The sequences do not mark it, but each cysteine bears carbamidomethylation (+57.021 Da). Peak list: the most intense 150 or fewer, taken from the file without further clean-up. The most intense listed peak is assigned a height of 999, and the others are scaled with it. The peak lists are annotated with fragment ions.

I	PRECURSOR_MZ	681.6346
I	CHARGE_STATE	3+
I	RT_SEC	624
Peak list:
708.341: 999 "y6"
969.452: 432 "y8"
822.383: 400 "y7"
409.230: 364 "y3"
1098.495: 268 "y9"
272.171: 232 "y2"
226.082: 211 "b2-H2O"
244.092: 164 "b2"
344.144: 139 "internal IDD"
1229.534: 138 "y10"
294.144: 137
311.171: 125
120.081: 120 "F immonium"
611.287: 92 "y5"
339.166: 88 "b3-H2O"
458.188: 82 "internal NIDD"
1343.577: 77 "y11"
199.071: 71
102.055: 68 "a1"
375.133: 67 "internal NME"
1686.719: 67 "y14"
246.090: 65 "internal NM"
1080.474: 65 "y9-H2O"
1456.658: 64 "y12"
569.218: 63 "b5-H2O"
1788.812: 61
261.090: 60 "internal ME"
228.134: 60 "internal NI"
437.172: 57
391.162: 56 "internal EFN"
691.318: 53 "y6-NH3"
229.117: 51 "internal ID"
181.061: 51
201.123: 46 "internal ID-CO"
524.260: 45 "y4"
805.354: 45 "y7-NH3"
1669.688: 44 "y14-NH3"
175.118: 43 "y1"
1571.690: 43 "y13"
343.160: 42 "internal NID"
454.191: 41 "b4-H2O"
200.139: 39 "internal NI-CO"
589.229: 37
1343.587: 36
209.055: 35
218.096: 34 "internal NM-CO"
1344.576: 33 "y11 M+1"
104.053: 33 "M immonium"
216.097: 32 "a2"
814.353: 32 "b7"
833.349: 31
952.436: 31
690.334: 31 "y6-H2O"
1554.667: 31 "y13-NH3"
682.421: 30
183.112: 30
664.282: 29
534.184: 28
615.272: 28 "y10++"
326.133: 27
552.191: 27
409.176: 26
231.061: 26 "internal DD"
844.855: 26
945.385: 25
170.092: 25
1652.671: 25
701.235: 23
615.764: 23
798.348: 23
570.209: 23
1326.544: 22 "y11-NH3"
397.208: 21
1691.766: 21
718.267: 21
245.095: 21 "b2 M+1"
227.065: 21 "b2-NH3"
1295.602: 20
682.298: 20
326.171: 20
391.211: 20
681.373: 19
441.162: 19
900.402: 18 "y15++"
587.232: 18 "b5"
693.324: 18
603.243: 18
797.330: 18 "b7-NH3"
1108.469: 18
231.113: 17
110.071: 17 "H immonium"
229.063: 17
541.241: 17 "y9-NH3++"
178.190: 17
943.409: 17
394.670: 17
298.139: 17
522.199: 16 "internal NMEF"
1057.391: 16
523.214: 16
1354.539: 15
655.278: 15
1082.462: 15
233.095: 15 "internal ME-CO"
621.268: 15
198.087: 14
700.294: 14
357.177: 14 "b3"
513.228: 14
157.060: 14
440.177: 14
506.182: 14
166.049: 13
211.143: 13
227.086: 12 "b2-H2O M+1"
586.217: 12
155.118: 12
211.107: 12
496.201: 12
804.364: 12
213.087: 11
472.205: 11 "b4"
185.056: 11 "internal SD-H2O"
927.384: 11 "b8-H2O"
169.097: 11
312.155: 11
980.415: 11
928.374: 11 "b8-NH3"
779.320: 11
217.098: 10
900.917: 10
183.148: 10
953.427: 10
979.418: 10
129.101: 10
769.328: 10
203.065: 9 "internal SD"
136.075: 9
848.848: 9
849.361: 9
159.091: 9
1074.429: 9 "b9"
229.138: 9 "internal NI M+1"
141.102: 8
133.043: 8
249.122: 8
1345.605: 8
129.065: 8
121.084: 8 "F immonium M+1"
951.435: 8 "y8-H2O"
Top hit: ENIDDLNMEFNPSDHPR
Assignment confidence: 99%
Formula: C85H127N25O32S; Calculated mass: 2041.8800 Da; Precursor error: +1.0 ppm; Precursor neutral mass: 2041.882 Da; Order not fixed by the main ion series: E1-N2

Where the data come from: Protease: trypsin. These spectra were measured on Orbitrap Fusion Lumos.